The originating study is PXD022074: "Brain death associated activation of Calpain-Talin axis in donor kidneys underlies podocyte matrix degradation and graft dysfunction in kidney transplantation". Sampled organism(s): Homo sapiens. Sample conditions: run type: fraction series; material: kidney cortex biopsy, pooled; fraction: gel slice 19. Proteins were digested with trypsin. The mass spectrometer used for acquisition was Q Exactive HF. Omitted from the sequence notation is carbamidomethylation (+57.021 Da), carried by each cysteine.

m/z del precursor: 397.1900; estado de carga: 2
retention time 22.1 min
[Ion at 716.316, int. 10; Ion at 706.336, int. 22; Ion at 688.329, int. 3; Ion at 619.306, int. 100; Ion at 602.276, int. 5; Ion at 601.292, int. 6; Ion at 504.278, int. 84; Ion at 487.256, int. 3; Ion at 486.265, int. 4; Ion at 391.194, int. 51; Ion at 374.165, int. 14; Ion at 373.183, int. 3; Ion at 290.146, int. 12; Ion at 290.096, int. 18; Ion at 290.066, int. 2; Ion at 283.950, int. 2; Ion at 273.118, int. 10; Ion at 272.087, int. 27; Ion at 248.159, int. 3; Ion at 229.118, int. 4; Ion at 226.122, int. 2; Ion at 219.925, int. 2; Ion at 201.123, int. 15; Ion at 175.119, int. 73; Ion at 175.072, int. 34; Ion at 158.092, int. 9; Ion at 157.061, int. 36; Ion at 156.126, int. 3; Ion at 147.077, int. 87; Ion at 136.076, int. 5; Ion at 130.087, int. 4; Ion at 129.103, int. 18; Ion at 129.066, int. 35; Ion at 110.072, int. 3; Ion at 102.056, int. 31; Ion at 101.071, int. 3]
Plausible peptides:
* SSDLTDR 99%
Formula: C30H52N10O15
Theoretical neutral mass: 792.3614 Da
Explained intensity: 83%
Cleavages seen: 6 of 6
Organism: Homo sapiens
Neutral mass: 792.365 Da
Order taken from the database: none
Peak labels:
147.077: a2
157.061: b2-H2O
158.092: y1-NH3
175.072: b2
175.119: y1
201.123: int DL-CO
229.118: int DL
272.087: b3-H2O
273.118: y2-NH3
290.096: b3
290.146: y2
373.183: y3-H2O
374.165: y3-NH3
391.194: y3
486.265: y4-H2O
487.256: y4-NH3
504.278: y4
601.292: y5-H2O
602.276: y5-NH3
619.306: y5
688.329: y6-H2O
706.336: y6